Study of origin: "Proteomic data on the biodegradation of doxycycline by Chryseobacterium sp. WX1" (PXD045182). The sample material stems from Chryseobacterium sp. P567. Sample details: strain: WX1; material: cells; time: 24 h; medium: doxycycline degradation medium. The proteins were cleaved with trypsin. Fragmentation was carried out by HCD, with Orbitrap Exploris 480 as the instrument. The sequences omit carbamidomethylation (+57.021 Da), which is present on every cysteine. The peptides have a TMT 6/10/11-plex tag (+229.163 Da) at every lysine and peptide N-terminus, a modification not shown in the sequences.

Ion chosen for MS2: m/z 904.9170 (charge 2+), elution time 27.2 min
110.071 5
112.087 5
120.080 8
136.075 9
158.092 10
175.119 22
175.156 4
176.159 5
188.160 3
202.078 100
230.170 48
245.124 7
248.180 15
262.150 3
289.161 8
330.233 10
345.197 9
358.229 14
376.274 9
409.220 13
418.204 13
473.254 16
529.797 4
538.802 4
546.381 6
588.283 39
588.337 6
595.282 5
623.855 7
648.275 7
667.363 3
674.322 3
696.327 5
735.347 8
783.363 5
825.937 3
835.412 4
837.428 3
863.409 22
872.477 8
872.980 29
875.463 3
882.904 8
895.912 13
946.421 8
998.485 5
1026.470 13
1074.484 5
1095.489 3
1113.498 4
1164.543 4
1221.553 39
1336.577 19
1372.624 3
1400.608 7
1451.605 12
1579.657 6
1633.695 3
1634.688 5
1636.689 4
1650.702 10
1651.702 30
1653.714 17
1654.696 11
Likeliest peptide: QDDFQYSTGEFSR [almost certain]
Mods: only the fixed ones
Chemical formula: C76[13C]4H114N19[15N]O28
Mass error: -1.2 ppm
Intensity explained: 52%
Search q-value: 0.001
Observed mass: 1807.819 Da
Interpreted peaks:
110.071 5 n/a
112.087 5 immonium R-NH3
120.080 8 immonium F
136.075 9 immonium Y
158.092 10 y1-NH3+
175.119 22 y1+
175.156 4 n/a
176.159 5 n/a
188.160 3 n/a
202.078 100 n/a
230.170 48 cleaved tag
245.124 7 y2-NH3+
248.180 15 n/a
262.150 3 y2+
289.161 8 n/a
330.233 10 a1+
345.197 9 n/a
358.229 14 b1+
376.274 9 n/a
409.220 13 y3+
418.204 13 n/a
473.254 16 b2+
529.797 4 n/a
538.802 4 n/a
546.381 6 n/a
588.283 39 b3+
588.337 6 n/a
595.282 5 y5+
623.855 7 n/a
648.275 7 n/a
667.363 3 n/a
674.322 3 n/a
696.327 5 y6+
735.347 8 b4+
783.363 5 y7+
825.937 3 n/a
835.412 4 a5+
837.428 3 n/a
863.409 22 b5+
872.477 8 n/a
872.980 29 n/a
875.463 3 n/a
882.904 8 n/a
895.912 13 p-H2O++
946.421 8 y8+
998.485 5 n/a
1026.470 13 b6+
1074.484 5 y9+
1095.489 3 b7-H2O+
1113.498 4 b7+
1164.543 4 n/a
1221.553 39 y10+
1336.577 19 y11+
1372.624 3 a10+
1400.608 7 b10+
1451.605 12 y12+
1579.657 6 n/a
1633.695 3 n/a
1634.688 5 b12+
1636.689 4 n/a
1650.702 10 n/a
1651.702 30 n/a
1653.714 17 n/a
1654.696 11 n/a